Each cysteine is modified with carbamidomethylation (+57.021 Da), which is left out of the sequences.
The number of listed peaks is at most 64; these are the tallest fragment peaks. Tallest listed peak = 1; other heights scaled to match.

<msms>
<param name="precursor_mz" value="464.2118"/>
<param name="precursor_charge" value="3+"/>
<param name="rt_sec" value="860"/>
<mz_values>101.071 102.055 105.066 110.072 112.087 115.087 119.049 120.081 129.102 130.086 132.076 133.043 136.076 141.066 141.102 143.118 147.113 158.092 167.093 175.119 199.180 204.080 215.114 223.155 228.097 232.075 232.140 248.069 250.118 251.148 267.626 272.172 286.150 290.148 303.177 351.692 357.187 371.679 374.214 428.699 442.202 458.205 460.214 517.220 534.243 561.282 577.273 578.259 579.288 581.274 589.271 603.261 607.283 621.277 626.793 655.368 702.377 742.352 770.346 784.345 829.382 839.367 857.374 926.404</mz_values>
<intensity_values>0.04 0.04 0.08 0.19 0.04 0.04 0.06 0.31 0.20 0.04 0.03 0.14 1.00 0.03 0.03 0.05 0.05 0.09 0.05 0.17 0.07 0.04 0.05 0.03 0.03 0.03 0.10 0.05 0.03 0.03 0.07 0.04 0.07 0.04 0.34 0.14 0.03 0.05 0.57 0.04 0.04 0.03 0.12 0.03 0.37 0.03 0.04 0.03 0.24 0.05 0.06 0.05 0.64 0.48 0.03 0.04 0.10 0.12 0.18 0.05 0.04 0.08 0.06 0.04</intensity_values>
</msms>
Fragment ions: 102.06: a1, 112.09: Imm-R-NH3, 120.08: Imm-F, 133.04: Imm-C(cam), 136.08: Imm-Y, 158.09: y1-NH3, 175.12: y1, 204.08: internal-CA-CO, 215.11: y2-NH3, 232.08: internal-CA, 232.14: y2, 248.07: internal-SC, 267.63: y5(2+), 286.15: b2, 303.18: y3, 357.19: y4-NH3, 374.21: y4, 442.20: b4-H2O, 458.21: precursor-H2O(3+), 460.21: b4, 517.22: y5-NH3, 534.24: y5, 579.29: a5, 589.27: b5-H2O, 603.26: y6-H2O, 607.28: b5, 621.28: y6, 742.35: a6, 770.35: b6, 784.35: y7, 829.38: a7, 839.37: b7-H2O, 857.37: b7
Suggested sequence: ERSSFYSCAAGR
P(correct): 0.99
Elemental formula: C57H87N19O20S | Intensity explained: 76% | Cleavages seen: 9 of 11 | Protein's organism: Homo sapiens | Neutral mass: 1389.614 Da | Stretches of unproven order: E1-R2

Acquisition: Taxon: Homo sapiens. Sample details: material: macrophage secretome; strain: primary macrophages; method: LC-MS/MS, Q Exactive. The digestion used trypsin. Fragmentation by HCD.